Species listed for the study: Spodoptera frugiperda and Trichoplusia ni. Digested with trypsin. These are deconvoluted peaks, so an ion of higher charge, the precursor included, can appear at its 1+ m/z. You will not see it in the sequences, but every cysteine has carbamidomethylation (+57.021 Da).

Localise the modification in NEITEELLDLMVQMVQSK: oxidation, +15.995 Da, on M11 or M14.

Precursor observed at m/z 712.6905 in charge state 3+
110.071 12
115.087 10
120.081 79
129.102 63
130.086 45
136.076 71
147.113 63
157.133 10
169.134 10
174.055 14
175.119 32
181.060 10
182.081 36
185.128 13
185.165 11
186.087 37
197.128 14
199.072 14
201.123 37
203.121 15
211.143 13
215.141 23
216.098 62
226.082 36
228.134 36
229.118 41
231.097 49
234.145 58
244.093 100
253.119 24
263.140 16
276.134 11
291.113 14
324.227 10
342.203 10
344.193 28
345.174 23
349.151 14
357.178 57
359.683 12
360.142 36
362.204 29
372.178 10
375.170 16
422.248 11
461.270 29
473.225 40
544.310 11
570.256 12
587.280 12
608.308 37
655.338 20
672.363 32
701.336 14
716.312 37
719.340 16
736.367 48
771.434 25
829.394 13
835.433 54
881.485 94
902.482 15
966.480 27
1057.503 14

Localization to M14 is in line with y5 at 608.308, y6 at 736.367 and y7 at 835.433; localization to M11 is not. With the modification at M14, the peptide reads NEITEELLDLMVQM[Oxidation]VQSK.

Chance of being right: 99%
Identified fragments: [(147.11, "y1"), (234.15, "y2"), (362.20, "y3"), (461.27, "y4"), (608.31, "y5"), (736.37, "y6"), (835.43, "y7"), (966.48, "y8"), (244.09, "b2"), (357.18, "b3"), (716.31, "b6"), (829.39, "b7"), (1057.50, "b9"), (129.10, "y1-H2O"), (130.09, "y1-NH3"), (344.19, "y3-H2O"), (345.17, "y3-NH3"), (544.31, "y5-CH4SO"), (672.36, "y6-CH4SO"), (719.34, "y6-NH3"), (359.68, "y6-H2O²⁺"), (771.43, "y7-CH4SO"), (902.48, "y8-CH4SO"), (226.08, "b2-H2O"), (216.10, "a2"), (197.13, "internal IT-H2O"), (201.12, "internal LD-CO"), (215.14, "internal IT"), (228.13, "internal VQ"), (229.12, "internal LD"), (231.10, "internal TE"), (342.20, "internal LLD"), (360.14, "internal TEE"), (372.18, "internal EEL"), (375.17, "internal VQM[Oxidation]"), (473.23, "internal EITE")]